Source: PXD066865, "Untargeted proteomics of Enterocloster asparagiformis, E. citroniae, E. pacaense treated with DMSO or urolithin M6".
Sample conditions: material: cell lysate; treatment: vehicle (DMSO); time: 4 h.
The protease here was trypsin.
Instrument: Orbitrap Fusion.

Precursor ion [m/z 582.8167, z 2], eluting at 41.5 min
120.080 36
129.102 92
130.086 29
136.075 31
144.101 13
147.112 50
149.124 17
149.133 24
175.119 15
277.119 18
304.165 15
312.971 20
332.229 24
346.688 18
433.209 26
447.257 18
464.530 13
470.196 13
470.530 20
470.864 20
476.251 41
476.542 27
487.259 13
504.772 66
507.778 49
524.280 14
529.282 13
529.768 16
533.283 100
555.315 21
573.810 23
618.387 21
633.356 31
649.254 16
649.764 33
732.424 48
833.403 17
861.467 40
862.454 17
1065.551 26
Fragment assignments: 120.080 = F immonium, 129.102 = a2, 130.086 = y1-NH3, 147.112 = y1, 277.119 = internal FE, 304.165 = b3, 332.229 = y3, 433.209 = b4, 447.257 = y4, 504.772 = y8²⁺, 524.280 = y9-H2O²⁺, 533.283 = y9²⁺, 573.810 = precursor-H2O²⁺, 633.356 = y5, 732.424 = y6, 833.403 = b7, 861.467 = y7, 1065.551 = y9
Match: VGFEVK(+58.01)DGKK, probability 0.75